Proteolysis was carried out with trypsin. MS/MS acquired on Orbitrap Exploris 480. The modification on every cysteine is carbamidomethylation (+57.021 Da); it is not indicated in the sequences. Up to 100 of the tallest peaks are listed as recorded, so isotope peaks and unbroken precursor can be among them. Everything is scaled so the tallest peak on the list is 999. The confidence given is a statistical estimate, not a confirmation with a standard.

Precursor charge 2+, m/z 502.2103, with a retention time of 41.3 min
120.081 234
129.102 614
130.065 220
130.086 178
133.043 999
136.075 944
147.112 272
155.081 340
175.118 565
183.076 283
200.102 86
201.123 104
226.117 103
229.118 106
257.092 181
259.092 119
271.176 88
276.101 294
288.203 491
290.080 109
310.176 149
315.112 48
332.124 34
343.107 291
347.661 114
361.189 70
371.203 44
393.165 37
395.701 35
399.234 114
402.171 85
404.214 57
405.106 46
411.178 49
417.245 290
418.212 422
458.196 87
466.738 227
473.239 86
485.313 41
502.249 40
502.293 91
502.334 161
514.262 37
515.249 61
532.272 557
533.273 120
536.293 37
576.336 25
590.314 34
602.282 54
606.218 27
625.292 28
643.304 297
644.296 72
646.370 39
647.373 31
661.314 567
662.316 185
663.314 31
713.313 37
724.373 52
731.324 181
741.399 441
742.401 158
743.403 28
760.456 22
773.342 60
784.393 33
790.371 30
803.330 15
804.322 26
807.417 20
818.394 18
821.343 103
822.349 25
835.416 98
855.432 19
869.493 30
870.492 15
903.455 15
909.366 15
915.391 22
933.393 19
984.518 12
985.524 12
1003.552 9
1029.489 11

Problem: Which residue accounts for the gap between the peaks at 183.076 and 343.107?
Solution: Subtraction gives 160.031, which matches the residue mass of cysteine (C) with carbamidomethylation (160.031).

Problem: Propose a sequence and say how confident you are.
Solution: [-17.0265]-QACEDELR (0.99)

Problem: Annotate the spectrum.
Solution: y1 (175.118); y2 (288.203); y3 (417.245); y4 (532.272); y5 (661.314); y6 (821.343); y6 2+ (411.178); b2 (183.076); b3 (343.107); y2-NH3 (271.176); y3-H2O (399.234); y4-H2O (514.262); y4-NH3 (515.249); y5-H2O (643.304); y6-H2O (803.330); y6-NH3 (804.322); y6-H2O 2+ (402.171); a2 (155.081); a3 (315.112); CED internal (405.106); imm. C(cam) (133.043); y4 isotope (533.273); y5 isotope (662.316); y5 2nd isotope (663.314); y6 isotope (822.349)

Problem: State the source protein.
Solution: E3 ubiquitin-protein ligase BRE1B (RNF40, O75150, Homo sapiens), residues 67 to 74 (shared; other genes: 1).